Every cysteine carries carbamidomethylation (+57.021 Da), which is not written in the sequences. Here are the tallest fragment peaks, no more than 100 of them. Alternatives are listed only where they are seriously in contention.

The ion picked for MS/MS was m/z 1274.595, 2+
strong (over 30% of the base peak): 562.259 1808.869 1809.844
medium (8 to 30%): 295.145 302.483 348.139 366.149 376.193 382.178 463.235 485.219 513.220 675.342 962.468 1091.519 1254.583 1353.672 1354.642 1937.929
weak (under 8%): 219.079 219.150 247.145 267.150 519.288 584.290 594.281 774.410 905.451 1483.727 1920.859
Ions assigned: 376.193: y3+, 562.259: y5+, 675.342: y6+, 774.410: y7+, 905.451: y8+, 962.468: y9+, 1091.519: y10+, 1254.583: y11+, 1808.869: y16+, 219.079: b2+, 366.149: b3+, 513.220: b4+, 348.139: b3-H2O+, 594.281: b5-H2O+, 485.219: a4+, 219.150: int(FV-CO), 247.145: int(FV), 267.150: int(FF-CO), 295.145: int(FF), 382.178: int(SFF)
Top hit: MSFFVQPTQEVYEGMVIGENSR
Match confidence: firm
Modifications: none | Elemental formula: C112H170N28O36S2 | Intensity explained: 63% | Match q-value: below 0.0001 | Observed mass: 2547.175 Da | Order taken from the database: M1-S2, V5-Q6, P7-V11, G18-E19, N20-R22

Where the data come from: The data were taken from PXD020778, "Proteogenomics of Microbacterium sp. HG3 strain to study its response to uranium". The sample was sourced from Microbacterium sp. The sample: strain: HG3. Proteolysis: trypsin. Which instrument? Q Exactive HF.